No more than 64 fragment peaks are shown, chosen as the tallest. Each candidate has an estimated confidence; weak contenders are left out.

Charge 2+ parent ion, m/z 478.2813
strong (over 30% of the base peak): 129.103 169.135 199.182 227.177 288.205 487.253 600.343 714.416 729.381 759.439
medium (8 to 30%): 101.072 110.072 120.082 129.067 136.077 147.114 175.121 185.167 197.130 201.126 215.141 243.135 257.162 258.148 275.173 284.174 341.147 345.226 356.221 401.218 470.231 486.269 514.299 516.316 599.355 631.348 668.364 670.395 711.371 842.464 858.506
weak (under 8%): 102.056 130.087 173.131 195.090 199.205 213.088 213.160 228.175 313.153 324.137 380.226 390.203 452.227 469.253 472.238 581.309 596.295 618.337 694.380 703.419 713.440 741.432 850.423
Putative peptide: LLELPDQK
Conf.: 99%
Mass error: +9.9 ppm
Explained intensity: 55%
Protein: Flagellar Assembly Protein A N-terminal region domain-containing protein (DEACI_0234, A0A8S0WHV0)
Residues: 255-262
Residues the ladder does not order: none
Matched peaks: 101.072: imm Q; 102.056: imm E; 129.103: y1-H2O; 130.087: y1-NH3; 147.114: y1; 199.182: a2; 213.088: internal-PD; 215.141: internal-LE-CO; 227.177: b2; 243.135: internal-LE; 257.162: y2-H2O; 258.148: y2-NH3; 275.173: y2; 341.147: internal-PDQ; 356.221: b3; 390.203: y3; 470.231: y4-NH3; 487.253: y4; 600.343: y5; 711.371: y6-H2O; 729.381: y6; 842.464: y7
Likely interfering peptide: RSLELAAIYDRK (3+), giving 486.269: b4; 581.309: y4; 599.355: b5; 670.395: b6; 741.432: b7

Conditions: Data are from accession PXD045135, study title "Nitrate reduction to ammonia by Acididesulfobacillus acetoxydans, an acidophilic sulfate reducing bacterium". Material from Acididesulfobacillus acetoxydans was analysed. Recorded for this sample: strain: DSM 29876; material: cells; medium: anoxic basal medium with glycerol and yeast extract; time: mid-exponential phase; treatment: nitrate as electron acceptor (20 mM nitrate). Protease used: trypsin. The fragmentation method was HCD, and the measurements were made on Orbitrap Exploris 480.